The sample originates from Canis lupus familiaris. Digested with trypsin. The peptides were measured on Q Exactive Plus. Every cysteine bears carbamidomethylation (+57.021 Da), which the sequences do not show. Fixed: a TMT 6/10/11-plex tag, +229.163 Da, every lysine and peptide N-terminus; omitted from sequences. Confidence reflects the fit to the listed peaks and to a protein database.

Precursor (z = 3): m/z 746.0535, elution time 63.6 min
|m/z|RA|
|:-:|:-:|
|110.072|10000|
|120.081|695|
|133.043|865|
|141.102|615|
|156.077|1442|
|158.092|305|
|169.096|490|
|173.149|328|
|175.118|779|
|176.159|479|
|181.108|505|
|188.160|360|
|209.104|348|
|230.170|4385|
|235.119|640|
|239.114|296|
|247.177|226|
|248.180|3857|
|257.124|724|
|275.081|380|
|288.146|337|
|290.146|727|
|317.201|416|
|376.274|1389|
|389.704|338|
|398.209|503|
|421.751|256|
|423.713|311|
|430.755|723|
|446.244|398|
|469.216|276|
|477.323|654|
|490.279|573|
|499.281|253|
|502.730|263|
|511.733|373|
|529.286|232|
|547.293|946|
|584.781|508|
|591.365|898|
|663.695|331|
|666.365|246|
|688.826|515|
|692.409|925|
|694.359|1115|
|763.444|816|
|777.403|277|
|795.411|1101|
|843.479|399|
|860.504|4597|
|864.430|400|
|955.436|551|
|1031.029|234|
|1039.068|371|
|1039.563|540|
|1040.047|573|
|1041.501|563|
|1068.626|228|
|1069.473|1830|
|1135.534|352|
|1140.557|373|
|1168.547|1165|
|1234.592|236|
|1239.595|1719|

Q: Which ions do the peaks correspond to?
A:
110.072 immonium H
120.081 immonium F
133.043 immonium C(cam)
141.102 int PA-CO
169.096 int PA
181.108 int AH-CO
209.104 int AH
230.170 whole tag
235.119 int HP
275.081 int CN
317.201 b1
376.274 y1
421.751 y6-H2O^2
430.755 y6^2
446.244 b2
477.323 y2
490.279 y7-H2O^2
499.281 y7^2
529.286 b3-H2O
547.293 b3
591.365 y3
666.365 a4
688.826 b10^2
692.409 y4
694.359 b4
763.444 y5
777.403 b5-H2O
795.411 b5
843.479 y6-NH3
860.504 y6
955.436 b6
1069.473 b7
1140.557 a8
1168.547 b8
1239.595 b9

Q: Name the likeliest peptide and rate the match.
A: SETFTCNVAHPATNTK
Reliability: 99%

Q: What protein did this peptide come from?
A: Ig-like domain-containing protein (A0A8I3P3U9), residues 217 to 232; it is shared, with other genes numbering 5.

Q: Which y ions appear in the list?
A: y1, y2, y3, y4, y5, y6 and y7.

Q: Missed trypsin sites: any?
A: Count: 0.